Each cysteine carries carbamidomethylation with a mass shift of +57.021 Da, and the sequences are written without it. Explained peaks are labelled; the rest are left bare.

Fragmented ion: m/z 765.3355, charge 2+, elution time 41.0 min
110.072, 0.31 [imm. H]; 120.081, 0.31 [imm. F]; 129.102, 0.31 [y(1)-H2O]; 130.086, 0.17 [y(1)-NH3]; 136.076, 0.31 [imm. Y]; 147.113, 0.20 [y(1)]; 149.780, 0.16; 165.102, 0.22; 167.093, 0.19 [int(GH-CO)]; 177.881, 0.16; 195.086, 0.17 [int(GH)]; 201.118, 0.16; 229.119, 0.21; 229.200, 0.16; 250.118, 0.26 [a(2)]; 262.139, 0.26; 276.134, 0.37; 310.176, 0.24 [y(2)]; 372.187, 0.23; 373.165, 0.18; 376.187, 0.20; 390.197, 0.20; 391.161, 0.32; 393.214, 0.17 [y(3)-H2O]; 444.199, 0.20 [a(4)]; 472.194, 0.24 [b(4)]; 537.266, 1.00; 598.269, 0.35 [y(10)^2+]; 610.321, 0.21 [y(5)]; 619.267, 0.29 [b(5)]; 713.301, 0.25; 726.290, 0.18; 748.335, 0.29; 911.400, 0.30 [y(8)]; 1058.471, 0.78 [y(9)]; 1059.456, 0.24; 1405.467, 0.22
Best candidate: NYGHFEGDAQTYK
Assignment confidence: firm
Modified residues: none
Elemental formula: C68H92N18O23
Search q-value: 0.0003
Observed mass: 1528.656 Da

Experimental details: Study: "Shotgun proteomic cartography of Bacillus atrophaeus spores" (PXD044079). The sample originates from Bacillus atrophaeus ATCC 9372. The sample: strain: ATCC 9372; material: spores; extract: SDS-PAGE single band, trypsin digest. Protease for the digest: trypsin. Source instrument: Q Exactive HF.